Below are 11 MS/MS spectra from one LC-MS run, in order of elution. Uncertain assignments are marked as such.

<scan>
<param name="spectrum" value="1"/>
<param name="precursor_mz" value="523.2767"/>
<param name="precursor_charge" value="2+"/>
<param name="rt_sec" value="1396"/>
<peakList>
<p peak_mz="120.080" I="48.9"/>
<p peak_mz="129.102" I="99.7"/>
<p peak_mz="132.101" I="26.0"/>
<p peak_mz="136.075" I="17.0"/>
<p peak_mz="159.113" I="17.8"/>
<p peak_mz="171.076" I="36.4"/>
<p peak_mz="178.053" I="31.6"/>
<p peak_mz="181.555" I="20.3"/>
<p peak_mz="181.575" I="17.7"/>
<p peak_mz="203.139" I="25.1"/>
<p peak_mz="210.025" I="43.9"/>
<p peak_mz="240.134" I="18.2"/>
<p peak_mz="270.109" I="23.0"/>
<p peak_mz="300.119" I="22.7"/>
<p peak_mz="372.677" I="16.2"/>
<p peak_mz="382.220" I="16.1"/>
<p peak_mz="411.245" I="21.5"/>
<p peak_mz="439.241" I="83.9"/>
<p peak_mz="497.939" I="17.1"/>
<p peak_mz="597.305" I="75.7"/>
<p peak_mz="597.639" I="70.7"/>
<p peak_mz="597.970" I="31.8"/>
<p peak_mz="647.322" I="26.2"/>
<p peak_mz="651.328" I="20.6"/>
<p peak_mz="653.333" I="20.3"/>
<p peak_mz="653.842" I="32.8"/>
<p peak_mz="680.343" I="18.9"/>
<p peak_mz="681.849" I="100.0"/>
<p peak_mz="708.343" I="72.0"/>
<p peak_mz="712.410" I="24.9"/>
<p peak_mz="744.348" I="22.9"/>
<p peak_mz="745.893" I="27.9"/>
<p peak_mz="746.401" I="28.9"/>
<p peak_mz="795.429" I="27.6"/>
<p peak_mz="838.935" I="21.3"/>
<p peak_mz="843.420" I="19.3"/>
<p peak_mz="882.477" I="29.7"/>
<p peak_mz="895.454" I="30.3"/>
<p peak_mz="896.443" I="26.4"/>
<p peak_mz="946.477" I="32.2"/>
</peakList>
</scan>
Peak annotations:
- y1 +L, 132.101
- y2 +A, 203.139
- y7, 712.410
- y9 +SM(+15.99), 946.477
- b8, 843.420
- y9-CH4SO, 882.477
- b9-H2O, 896.443
- a2, 159.113
Call: VSM(+15.99)GRPAQAL
Reliability: 90%
Lower-ranked matches: -

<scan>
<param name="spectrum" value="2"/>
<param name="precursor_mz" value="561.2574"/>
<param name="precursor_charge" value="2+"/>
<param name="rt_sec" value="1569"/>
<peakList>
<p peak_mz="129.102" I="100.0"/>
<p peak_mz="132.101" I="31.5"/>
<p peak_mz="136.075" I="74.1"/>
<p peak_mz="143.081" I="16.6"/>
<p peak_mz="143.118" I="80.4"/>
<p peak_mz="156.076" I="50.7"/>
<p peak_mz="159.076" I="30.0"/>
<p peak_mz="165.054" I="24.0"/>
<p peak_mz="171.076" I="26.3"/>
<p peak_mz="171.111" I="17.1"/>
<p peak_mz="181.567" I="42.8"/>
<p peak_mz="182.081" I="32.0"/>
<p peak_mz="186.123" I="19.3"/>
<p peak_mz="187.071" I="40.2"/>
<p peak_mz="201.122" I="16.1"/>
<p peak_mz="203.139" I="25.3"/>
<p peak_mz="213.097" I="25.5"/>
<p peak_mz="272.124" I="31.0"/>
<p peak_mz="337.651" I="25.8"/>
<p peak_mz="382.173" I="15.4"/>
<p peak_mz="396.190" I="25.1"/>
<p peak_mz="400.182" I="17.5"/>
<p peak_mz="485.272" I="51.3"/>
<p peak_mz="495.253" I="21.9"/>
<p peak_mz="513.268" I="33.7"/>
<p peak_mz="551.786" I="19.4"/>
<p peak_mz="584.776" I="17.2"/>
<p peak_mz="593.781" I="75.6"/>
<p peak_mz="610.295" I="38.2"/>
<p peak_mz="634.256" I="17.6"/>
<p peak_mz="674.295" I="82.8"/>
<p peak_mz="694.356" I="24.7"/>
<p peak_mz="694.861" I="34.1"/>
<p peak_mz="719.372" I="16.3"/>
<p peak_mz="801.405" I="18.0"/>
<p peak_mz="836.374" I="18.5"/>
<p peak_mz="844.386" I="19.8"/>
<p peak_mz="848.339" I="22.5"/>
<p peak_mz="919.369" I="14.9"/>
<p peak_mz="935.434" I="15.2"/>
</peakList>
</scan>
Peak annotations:
- y1 +L, 132.101
- y2 +A, 203.139
- y8, 836.374
- y9 +V, 935.434
- b2 +GE, 187.071
- b8, 848.339
- b9 +A, 919.369
- a2, 159.076
Call: GEVGKGC(+57.02)C(+57.02)AAL
Reliability: 99%
Lower-ranked matches: -

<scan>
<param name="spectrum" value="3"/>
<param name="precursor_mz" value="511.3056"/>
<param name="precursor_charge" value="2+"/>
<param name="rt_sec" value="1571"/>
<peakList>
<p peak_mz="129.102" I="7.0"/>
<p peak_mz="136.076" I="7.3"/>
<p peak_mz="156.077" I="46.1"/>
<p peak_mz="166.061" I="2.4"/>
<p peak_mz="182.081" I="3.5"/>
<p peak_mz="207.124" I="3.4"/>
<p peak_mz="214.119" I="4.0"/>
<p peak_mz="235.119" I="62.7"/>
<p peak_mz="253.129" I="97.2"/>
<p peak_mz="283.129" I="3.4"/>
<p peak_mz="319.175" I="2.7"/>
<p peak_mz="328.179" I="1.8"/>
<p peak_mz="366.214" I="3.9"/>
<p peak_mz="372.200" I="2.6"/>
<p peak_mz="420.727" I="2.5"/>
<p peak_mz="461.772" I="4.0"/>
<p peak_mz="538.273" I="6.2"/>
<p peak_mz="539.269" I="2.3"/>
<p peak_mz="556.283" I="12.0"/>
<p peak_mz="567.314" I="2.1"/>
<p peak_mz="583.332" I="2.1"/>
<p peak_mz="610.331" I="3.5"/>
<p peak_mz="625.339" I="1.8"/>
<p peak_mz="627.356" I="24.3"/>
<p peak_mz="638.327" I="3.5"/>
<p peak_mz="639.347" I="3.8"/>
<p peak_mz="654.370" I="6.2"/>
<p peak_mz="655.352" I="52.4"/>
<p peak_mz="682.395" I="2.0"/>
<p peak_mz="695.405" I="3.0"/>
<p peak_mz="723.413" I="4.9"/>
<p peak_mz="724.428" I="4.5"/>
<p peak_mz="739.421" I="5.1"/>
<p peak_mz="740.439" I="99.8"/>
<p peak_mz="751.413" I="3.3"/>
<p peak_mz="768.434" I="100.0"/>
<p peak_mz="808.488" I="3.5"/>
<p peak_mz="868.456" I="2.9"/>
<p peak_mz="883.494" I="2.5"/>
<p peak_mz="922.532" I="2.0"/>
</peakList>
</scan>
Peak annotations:
- y1 +Y, 182.081
- y2 +T, 283.129
- y5 +KGV, 567.314
- y6 +K, 695.405
- y7 +L, 808.488
- y8 +N, 922.532
- y8++, 461.772
- b2 +VN, 214.119
- imm. Y, 136.076
Call: VNLKKGVTY
Reliability: 90%
Lower-ranked matches: -

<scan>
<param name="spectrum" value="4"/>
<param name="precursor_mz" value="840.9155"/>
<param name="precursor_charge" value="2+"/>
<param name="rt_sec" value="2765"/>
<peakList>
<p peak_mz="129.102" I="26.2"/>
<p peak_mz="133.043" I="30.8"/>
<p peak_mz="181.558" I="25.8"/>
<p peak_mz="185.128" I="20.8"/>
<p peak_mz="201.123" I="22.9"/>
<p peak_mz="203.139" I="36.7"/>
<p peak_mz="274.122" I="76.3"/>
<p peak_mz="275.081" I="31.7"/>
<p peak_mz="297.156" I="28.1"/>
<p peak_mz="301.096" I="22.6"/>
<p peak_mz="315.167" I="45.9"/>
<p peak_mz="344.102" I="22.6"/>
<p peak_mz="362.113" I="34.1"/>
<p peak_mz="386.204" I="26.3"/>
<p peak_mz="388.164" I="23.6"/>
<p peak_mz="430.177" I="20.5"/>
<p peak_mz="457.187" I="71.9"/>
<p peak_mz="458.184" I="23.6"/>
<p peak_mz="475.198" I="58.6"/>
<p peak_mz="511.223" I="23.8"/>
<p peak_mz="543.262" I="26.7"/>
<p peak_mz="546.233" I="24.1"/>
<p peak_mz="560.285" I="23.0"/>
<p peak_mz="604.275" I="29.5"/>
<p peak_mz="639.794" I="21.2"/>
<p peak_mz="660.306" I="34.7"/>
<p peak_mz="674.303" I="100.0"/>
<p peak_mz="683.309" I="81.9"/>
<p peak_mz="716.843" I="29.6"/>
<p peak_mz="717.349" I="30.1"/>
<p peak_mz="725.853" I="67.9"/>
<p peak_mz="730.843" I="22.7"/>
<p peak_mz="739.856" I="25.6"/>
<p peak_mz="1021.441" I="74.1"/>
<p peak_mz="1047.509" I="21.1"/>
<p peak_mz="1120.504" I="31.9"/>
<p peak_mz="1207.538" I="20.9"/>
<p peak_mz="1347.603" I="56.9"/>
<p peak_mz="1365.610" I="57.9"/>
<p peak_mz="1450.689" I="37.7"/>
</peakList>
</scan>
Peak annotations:
- y2 +AL, 203.139
- b9, 1021.441
- b9++, 511.223
- b10 +V, 1120.504
- b12++ +TG, 639.794
- b13 +S, 1365.610
- b13++, 683.309
- b14++ +I, 739.856
- y2-H2O, 185.128
- b3-H2O, 301.096
- b13-H2O, 1347.603
- b13-H2O++, 674.303
- b14-H2O++, 730.843
- imm. C(cam), 133.043
Call: ASC(+57.02)DSKRTDVTGSIAL
Reliability: 90%
Lower-ranked matches: -

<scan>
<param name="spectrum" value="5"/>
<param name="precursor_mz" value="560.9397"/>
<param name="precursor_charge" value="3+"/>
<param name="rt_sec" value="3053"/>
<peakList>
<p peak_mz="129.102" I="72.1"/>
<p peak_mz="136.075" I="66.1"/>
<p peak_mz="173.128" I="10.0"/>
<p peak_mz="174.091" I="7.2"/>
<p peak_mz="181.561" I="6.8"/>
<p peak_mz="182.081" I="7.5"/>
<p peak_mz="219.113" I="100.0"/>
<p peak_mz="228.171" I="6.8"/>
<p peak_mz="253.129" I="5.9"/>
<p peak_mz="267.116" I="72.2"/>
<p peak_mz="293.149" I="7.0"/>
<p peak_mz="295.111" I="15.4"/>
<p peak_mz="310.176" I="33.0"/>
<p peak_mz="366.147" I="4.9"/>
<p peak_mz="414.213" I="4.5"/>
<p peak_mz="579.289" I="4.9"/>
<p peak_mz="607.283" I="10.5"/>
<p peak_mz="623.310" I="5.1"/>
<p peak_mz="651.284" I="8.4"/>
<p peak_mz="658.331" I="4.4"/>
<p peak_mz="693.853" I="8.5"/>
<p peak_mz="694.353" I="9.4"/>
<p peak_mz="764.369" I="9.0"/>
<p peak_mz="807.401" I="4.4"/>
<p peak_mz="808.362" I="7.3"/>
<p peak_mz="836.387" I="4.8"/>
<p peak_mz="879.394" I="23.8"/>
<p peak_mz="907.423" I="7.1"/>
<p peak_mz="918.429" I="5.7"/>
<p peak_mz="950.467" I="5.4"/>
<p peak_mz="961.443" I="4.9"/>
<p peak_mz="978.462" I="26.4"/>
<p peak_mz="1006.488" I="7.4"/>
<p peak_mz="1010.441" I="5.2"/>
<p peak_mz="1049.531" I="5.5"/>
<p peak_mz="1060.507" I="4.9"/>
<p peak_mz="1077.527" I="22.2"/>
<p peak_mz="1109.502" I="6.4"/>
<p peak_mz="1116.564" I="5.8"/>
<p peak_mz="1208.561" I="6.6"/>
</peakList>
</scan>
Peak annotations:
- y1 +Y, 182.081
- y2 +K, 310.176
- y9, 1116.564
- y11++ +AQ, 658.331
- y12++ +A, 693.853
- b2 +YM, 295.111
- b3 +A, 366.147
- y2-NH3, 293.149
- a2, 267.116
- imm. Y, 136.075
- y12++ 13C, 694.353
Call: YMAAQENHIDVVKY
Reliability: 90%
Lower-ranked matches: -

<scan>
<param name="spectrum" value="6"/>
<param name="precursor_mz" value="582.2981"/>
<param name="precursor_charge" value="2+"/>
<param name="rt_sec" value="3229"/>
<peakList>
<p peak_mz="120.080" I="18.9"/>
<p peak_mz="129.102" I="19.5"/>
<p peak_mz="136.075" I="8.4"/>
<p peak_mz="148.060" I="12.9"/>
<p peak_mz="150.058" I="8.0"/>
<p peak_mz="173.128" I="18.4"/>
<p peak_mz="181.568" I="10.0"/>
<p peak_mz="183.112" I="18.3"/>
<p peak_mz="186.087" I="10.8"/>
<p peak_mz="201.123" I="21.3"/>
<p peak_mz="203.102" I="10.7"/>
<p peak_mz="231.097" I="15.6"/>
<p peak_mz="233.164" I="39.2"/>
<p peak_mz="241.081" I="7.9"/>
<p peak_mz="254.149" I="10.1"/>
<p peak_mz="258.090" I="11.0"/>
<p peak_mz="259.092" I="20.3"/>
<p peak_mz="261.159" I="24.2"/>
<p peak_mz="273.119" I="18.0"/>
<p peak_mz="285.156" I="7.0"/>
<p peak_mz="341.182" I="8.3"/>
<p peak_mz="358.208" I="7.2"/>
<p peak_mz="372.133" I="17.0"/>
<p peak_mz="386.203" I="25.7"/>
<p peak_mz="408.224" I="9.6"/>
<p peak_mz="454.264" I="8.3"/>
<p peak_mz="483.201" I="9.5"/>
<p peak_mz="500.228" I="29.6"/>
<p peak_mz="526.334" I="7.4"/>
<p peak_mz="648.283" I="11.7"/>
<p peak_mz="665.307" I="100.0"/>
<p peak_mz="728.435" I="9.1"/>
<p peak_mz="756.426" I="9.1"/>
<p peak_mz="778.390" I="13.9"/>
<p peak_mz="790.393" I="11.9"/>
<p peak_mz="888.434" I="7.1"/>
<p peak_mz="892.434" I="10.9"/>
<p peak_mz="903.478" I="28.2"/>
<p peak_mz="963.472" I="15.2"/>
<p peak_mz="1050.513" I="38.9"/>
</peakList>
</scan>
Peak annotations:
- y3 +NKF, 408.224
- y5 +PC(+57.02), 665.307
- y6 +L, 778.390
- y7 +N, 892.434
- y8 +A, 963.472
- b2 +IS, 201.123
- b4 +AN, 386.203
- y5-NH3, 648.283
- b2-H2O, 183.112
- b3-H2O, 254.149
- a2, 173.128
- a4, 358.208
- internal AN, 186.087
- internal PC(+57.02), 258.090
- internal SAN, 273.119
- internal PC(+57.02)N, 372.133
- internal PC(+57.02)NK, 500.228
- imm. F, 120.080
Call: ISANLPC(+57.02)NKF
Reliability: 99%
Lower-ranked matches: -

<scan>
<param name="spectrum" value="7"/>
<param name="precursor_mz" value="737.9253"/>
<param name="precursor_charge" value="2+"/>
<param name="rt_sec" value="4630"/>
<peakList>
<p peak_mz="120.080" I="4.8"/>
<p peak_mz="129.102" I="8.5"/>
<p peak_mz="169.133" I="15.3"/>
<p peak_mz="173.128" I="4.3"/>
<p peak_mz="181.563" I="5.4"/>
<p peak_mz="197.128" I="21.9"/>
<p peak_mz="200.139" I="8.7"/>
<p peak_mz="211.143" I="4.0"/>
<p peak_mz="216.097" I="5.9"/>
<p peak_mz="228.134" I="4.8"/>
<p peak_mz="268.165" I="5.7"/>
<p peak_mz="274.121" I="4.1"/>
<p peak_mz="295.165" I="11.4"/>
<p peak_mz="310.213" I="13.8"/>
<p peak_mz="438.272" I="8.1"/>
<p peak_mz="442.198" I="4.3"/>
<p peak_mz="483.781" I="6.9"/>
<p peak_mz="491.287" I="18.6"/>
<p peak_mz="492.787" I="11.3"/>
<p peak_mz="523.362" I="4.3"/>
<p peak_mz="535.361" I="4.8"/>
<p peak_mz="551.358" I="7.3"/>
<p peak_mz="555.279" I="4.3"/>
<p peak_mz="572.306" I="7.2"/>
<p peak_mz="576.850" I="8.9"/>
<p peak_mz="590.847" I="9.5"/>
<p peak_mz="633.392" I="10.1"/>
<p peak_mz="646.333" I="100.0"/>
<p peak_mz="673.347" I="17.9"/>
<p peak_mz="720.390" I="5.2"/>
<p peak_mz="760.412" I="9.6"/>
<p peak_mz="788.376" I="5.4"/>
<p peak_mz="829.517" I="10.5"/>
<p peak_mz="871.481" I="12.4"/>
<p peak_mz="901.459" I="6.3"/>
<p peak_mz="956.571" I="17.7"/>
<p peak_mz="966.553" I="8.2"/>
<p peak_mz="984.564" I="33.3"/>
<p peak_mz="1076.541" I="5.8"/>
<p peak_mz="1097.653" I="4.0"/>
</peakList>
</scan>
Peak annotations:
- y2 +LY, 295.165
- y4 +PV, 491.287
- y7 +PKL, 829.517
- b6, 646.333
- b8 +PK, 871.481
- b9 +L, 984.564
- b9++, 492.787
- b11++ +PV, 590.847
- b9-H2O, 966.553
- b9-H2O++, 483.781
- a9, 956.571
- internal PV-CO, 169.133
- internal PV, 197.128
- internal LP, 211.143
- internal LPV, 310.213
- internal PKLPV, 535.361
- imm. F, 120.080
Call: FVRAGDPKLPVLY
Reliability: 90%
Lower-ranked matches: -

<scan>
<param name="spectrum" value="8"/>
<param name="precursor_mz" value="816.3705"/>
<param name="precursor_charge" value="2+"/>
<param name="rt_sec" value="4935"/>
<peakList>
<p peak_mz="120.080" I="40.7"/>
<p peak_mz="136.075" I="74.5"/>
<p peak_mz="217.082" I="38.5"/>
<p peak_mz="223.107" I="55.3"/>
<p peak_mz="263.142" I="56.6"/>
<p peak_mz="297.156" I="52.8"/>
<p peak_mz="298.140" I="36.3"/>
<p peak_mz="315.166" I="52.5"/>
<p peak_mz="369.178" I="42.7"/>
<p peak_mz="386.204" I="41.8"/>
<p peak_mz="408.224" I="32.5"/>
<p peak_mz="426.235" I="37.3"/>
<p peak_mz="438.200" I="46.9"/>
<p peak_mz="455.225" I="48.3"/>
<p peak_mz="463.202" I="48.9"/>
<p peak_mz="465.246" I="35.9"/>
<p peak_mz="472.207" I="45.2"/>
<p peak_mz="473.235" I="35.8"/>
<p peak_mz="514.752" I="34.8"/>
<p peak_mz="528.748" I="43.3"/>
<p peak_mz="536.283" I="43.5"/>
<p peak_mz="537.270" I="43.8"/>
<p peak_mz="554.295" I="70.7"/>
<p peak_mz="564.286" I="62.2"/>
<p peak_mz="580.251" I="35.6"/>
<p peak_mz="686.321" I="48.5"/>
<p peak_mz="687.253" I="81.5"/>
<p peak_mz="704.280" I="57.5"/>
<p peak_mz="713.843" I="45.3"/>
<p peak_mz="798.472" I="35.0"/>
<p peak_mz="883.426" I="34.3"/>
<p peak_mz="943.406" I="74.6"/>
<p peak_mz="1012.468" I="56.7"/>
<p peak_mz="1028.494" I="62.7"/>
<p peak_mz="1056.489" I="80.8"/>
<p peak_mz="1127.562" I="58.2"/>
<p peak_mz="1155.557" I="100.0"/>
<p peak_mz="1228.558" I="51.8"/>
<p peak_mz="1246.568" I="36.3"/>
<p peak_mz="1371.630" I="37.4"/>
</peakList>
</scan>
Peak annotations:
- y2 +GF, 223.107
- b8, 883.426
- b9 +E, 1012.468
- b11 +FS, 1246.568
- b11-H2O, 1228.558
- imm. F, 120.080
- imm. Y, 136.075
Call: SRPQLGEDEFSYGF
Reliability: 90%
Lower-ranked matches: -

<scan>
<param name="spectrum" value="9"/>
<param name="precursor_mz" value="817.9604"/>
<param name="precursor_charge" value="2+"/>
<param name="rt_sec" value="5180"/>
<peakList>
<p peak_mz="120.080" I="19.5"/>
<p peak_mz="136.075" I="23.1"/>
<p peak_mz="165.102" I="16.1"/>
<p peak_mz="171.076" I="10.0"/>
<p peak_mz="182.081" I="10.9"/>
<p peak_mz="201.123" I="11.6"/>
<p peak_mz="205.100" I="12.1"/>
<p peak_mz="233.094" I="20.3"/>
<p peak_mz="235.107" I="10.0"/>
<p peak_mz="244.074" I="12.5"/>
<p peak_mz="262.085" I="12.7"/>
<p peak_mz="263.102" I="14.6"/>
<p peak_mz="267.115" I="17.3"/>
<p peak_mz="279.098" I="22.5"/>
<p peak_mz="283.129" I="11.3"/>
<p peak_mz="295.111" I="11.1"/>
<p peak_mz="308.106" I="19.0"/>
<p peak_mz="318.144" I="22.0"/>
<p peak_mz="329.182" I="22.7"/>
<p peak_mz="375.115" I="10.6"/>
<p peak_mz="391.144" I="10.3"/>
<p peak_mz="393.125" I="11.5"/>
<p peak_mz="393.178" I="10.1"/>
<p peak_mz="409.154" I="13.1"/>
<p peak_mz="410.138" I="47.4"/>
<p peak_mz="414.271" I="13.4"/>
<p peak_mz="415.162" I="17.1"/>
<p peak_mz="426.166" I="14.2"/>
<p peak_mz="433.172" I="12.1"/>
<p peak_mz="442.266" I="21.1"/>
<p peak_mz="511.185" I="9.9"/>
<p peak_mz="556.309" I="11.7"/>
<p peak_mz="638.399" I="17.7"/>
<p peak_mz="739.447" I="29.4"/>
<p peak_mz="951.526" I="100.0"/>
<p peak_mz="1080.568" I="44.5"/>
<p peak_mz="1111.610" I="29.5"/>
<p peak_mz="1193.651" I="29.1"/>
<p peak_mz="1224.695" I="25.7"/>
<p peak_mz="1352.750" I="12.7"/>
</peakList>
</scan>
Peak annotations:
- y6, 638.399
- y7 +T, 739.447
- y9 +PD, 951.526
- y10 +E, 1080.568
- y11 +I, 1193.651
- b4, 329.182
- b5 +L, 442.266
- a5, 414.271
Call: LTGGLIEPDTPGRVPL
Reliability: 90%
Lower-ranked matches: -

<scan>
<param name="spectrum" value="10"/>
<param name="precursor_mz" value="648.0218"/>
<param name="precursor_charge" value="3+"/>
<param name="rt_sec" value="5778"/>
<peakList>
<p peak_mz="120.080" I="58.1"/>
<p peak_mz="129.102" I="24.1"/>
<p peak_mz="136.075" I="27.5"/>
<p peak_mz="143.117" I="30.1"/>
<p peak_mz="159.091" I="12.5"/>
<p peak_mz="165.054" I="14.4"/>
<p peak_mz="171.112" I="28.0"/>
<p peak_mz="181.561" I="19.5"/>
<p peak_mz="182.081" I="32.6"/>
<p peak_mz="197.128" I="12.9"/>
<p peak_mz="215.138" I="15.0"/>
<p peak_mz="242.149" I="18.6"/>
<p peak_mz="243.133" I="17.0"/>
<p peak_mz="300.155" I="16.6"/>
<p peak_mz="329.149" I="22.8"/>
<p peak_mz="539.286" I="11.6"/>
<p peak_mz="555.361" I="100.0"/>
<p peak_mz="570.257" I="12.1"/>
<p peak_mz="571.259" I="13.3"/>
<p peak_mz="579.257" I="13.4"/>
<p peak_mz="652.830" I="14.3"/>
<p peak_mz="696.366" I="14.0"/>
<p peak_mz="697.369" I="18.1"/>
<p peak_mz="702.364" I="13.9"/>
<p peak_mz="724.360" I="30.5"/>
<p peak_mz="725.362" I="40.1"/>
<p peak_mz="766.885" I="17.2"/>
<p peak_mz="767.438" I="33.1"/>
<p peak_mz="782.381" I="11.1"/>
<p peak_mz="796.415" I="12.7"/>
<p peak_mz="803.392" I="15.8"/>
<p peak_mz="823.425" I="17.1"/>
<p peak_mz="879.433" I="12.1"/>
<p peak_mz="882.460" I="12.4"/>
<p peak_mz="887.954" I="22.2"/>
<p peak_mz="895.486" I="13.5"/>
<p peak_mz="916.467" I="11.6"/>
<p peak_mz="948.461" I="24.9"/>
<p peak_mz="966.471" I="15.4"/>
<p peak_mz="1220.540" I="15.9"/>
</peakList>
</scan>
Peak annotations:
- y7, 803.392
- y8 +L, 916.467
- b2 +IQ, 242.149
- y2-NH3, 243.133
- b6-NH3, 696.366
- b7-H2O, 796.415
- b8-H2O, 895.486
Call: IQQTLETVLLNEDGKQL
Reliability: 60%
Lower-ranked matches: -

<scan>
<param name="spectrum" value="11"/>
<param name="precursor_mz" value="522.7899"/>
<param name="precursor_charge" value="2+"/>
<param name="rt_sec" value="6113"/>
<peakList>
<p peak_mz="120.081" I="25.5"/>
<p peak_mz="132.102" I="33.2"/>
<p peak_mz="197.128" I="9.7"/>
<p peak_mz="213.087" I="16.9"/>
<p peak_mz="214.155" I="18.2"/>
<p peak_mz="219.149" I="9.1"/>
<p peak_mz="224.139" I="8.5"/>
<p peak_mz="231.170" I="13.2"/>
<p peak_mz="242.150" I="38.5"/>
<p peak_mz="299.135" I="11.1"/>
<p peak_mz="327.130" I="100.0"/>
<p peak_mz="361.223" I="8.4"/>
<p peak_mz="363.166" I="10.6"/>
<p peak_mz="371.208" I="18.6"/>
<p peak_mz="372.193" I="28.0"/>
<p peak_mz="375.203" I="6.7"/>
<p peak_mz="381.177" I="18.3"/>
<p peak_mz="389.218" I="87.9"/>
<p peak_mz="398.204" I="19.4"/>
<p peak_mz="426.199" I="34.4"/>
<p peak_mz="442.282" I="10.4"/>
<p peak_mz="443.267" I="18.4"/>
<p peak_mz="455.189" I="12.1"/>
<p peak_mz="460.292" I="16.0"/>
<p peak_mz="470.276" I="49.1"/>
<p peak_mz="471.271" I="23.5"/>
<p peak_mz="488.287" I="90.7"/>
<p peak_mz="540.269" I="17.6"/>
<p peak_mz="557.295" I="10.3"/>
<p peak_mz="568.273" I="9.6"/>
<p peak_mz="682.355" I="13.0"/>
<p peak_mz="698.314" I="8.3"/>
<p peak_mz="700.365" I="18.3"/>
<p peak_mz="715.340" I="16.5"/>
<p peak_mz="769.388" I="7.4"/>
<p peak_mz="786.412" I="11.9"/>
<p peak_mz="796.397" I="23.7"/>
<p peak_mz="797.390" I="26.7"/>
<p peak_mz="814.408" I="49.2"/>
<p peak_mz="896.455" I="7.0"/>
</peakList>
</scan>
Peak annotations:
- y1 +L, 132.102
- y2 +V, 231.170
- y5 +PDN, 557.295
- b2 +QL, 242.150
- b3 +F, 389.218
- b4 +V, 488.287
- b6 +PD, 700.365
- b7 +N, 814.408
- y5-NH3, 540.269
- b2-H2O, 224.139
- b3-H2O, 371.208
- b3-NH3, 372.193
- b4-H2O, 470.276
- b6-H2O, 682.355
- b7-H2O, 796.397
- b8-NH3, 896.455
- a2, 214.155
- a3, 361.223
- a4, 460.292
- a7, 786.412
- internal VP, 197.128
- internal PD, 213.087
- internal PDN, 327.130
- internal VPDN, 426.199
- imm. F, 120.081
Call: QLFVPDNVL
Reliability: 99%
Lower-ranked matches: -

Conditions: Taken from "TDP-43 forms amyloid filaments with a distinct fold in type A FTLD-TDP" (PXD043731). Sample species: Homo sapiens. Proteins were digested with chymotrypsin. Mass spectrometer Orbitrap Eclipse, fragmentation HCD.